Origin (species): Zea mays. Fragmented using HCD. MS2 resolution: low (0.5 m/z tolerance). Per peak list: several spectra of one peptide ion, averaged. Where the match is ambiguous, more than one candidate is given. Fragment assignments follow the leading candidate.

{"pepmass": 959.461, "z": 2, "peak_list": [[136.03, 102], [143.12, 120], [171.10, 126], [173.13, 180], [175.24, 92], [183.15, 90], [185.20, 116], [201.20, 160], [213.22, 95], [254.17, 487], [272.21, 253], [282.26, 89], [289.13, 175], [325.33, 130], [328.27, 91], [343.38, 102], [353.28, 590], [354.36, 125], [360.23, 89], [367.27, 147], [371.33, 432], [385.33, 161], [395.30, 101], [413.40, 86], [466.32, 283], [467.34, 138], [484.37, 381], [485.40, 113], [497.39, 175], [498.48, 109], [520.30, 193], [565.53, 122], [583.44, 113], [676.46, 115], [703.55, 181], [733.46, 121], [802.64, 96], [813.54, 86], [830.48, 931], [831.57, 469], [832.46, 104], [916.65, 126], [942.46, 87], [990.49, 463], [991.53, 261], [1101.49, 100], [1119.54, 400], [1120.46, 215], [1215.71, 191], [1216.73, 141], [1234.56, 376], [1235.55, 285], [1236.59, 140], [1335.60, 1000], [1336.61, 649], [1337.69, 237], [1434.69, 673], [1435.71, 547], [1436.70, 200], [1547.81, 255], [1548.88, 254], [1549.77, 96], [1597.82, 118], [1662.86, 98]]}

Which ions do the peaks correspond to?
y1 +R (175.24), y3 +GG (289.13), y4 +A (360.23), y5 +C[Carbamidomethyl] (520.30), y7 +GV (676.46), y8 +G (733.46), y9 +P (830.48), y10 +C[Carbamidomethyl] (990.49), y11 +E (1119.54), y12 +D (1234.56), y13 +T (1335.60), y14 +V (1434.69), y15 +I (1547.81), b2 +AV (171.10), b3 +T (272.21), b4 +V (371.33), b5 +I (484.37), b6 +V (583.44), y11-18 (1101.49), b3-18 (254.17), b4-18 (353.28), b5-18 (466.32), b6-18 (565.53), a2 (143.12), b4-18 M+1 (354.36), b5 M+1 (485.40), y9 M+1 (831.57), y10 M+1 (991.53), y11 M+1 (1120.46), y12 M+1 (1235.55), y13 M+1 (1336.61), y14 M+1 (1435.71), y15 M+1 (1548.88)

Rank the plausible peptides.
- AVTVIVTDEC[Carbamidomethyl]PGGVC[Carbamidomethyl]AGGR | firm, 99%

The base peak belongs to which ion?
Peak m/z 1335.60 -> y13: the last 13 residues (TDECPGGVCAGGR), charge 1+.